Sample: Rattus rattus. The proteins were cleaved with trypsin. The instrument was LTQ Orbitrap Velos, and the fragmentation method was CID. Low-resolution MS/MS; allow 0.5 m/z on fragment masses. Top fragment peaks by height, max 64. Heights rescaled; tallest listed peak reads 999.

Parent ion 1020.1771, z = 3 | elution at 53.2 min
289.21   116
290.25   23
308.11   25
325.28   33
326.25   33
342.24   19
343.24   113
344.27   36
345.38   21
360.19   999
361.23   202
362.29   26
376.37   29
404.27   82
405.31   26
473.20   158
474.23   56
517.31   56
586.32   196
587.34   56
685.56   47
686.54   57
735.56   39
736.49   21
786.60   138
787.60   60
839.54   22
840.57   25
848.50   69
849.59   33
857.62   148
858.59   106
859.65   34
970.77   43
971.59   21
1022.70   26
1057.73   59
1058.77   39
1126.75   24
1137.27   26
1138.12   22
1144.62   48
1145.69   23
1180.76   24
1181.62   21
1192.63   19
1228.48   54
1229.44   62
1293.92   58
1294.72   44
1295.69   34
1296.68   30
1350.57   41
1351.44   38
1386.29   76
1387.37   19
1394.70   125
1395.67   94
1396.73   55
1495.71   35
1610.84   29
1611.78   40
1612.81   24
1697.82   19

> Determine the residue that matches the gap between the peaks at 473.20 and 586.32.
The gap comes to 113.12. The residue that fits is leucine or isoleucine (L/I), residue mass 113.08.

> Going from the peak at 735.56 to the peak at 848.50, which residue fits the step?
gap=112.94; residue=leucine or isoleucine (L/I); residue mass=113.08

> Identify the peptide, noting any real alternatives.
(+304.21)-VLW(+31.99)LGDC(+57.02)DVTDSGC(+57.02)SSLATVLLANR 90%

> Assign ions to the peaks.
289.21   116 y(2)
290.25   23 ?
308.11   25 ?
325.28   33 ?
326.25   33 ?
342.24   19 y(3)-H2O
343.24   113 y(6)^2 or y(3)-NH3
344.27   36 ?
345.38   21 ?
360.19   999 y(3)
361.23   202 y(3) isotope
362.29   26 ?
376.37   29 a(1)
404.27   82 b(1)
405.31   26 b(1) isotope
473.20   158 y(4)
474.23   56 y(4) isotope
517.31   56 b(2)
586.32   196 y(5)
587.34   56 y(5) isotope
685.56   47 y(6)
686.54   57 ?
735.56   39 b(3)
736.49   21 b(3) isotope
786.60   138 y(7)
787.60   60 y(7) isotope
839.54   22 y(8)-H2O
840.57   25 ?
848.50   69 b(4)
849.59   33 ?
857.62   148 y(8)
858.59   106 ?
859.65   34 ?
970.77   43 ?
971.59   21 ?
1022.70   26 ?
1057.73   59 y(10)
1058.77   39 y(10) isotope
1126.75   24 y(11)-H2O
1137.27   26 ?
1138.12   22 ?
1144.62   48 y(11)
1145.69   23 y(11) isotope
1180.76   24 ?
1181.62   21 ?
1192.63   19 ?
1228.48   54 ?
1229.44   62 ?
1293.92   58 ?
1294.72   44 ?
1295.69   34 ?
1296.68   30 ?
1350.57   41 ?
1351.44   38 ?
1386.29   76 ?
1387.37   19 ?
1394.70   125 b(9)
1395.67   94 b(9) isotope
1396.73   55 ?
1495.71   35 b(10)
1610.84   29 b(11)
1611.78   40 ?
1612.81   24 ?
1697.82   19 b(12)

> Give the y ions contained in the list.
y2, y3, y4, y5, y6, y7, y8, y10 and y11.

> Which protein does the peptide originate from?
Ribonuclease inhibitor (Rnh1, P29315, Rattus norvegicus), residues 369 to 393.

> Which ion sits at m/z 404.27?
Ion b(1) is the peak at m/z 404.27: the first residue (V), charge 1+.

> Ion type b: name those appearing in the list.
b1, b2, b3, b4, b9, b10, b11 and b12.